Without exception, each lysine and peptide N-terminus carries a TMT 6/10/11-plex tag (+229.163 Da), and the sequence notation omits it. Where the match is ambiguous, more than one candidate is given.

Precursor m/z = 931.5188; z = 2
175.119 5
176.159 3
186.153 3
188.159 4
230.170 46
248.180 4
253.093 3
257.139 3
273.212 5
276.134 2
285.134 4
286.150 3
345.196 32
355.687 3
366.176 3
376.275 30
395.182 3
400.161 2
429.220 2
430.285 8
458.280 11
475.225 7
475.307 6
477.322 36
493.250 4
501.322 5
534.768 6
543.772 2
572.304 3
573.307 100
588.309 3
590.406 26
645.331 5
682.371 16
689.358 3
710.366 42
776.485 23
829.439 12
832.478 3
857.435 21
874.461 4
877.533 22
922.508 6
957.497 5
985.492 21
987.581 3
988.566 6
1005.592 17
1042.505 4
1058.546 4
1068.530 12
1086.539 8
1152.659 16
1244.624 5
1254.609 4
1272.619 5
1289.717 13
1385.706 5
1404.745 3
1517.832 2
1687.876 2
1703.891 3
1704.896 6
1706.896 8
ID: DLDHFQTWLTK
Match confidence: 0.90
Other candidates: nothing close
Chemical formula: C81[13C]8H134N18[15N]2O23 | Bond coverage: 10 of 10 | Protein: Spectrin beta chain (beta-Spec, Q00963) | Protein positions: 1067-1077 | Observed mass: 1861.023 Da
Assignments: 376.28 y1, 477.32 y2, 590.41 y3, 776.49 y4, 877.53 y5, 1005.59 y6, 1152.66 y7, 1289.72 y8, 1404.75 y9, 1517.83 y10, 345.20 b1, 458.28 b2, 573.31 b3, 710.37 b4, 857.44 b5, 429.22 b5(2+), 985.49 b6, 493.25 b6(2+), 1086.54 b7, 543.77 b7(2+), 1272.62 b8, 1385.71 b9, 987.58 y6-H2O, 988.57 y6-NH3, 1068.53 b7-H2O, 534.77 b7-H2O(2+), 1254.61 b8-H2O, 430.29 a2, 682.37 a4, 829.44 a5, 957.50 a6, 1058.55 a7, 1244.62 a8, 922.51 parent-H2O(2+), 253.09 int(DH), 257.14 int(HF-CO), 276.13 int(FQ), 285.13 int(HF), 366.18 int(LDH), 400.16 int(DHF), 230.17 intact tag

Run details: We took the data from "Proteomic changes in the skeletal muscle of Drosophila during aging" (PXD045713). Species of origin: Drosophila melanogaster. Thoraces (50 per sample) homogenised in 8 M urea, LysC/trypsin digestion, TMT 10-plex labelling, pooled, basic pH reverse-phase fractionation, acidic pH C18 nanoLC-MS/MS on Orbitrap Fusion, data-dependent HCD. Sample conditions: run type: fraction series; strain: w1118; material: thorax (skeletal muscle), male; mixed conditions: age 1 week and 8 weeks; fraction: 2. The peptides result from digestion with trypsin. Acquisition details: instrument Orbitrap Fusion, fragmentation HCD.